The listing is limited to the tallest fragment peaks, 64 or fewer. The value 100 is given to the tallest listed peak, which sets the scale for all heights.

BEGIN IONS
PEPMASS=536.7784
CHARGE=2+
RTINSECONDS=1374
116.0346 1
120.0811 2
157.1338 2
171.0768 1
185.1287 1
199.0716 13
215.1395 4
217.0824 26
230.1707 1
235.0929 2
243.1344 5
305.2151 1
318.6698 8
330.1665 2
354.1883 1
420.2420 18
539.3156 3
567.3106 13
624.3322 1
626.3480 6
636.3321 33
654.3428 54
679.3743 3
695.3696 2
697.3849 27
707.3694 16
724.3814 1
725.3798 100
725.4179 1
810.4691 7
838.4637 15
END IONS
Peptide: [+304.2071]-DFSALES, 95%
Mods: a TMTpro tag on the N-terminus | Precursor mass error: +1.3 ppm | Matched intensity: 91% | Bond coverage: 5 of 6 | Protein: Myosin-9 (Myh9, Q8VDD5) | Location: 1302-1308 | Neutral mass: 1071.542 Da | Specificity: one end was not made by the enzyme | Order taken from the database: E6-S7
Assignments: y2 +ES = 235.0929, b1 +[+304.2071]-D = 420.2420, b2 +F = 567.3106, b3 +S = 654.3428, b4 +A = 725.3798, b5 +L = 838.4637, y2-H2O = 217.0824, y3-H2O = 330.1665, b3-H2O = 636.3321, b4-H2O = 707.3694, a2 = 539.3156, a3 = 626.3480, a4 = 697.3849, a5 = 810.4691, int(AL-CO) = 157.1338, int(AL) = 185.1287, int(LE-CO) = 215.1395, int(LE) = 243.1344, imm F = 120.0811, intact tag = 305.2151

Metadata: The sample comes from Mus musculus. Experimental condition: multiplex: pooled TMTpro-16plex channels of mixed experimental conditions. The proteins were cleaved with trypsin. Peptides were fragmented with HCD and the spectra were recorded on Orbitrap Eclipse.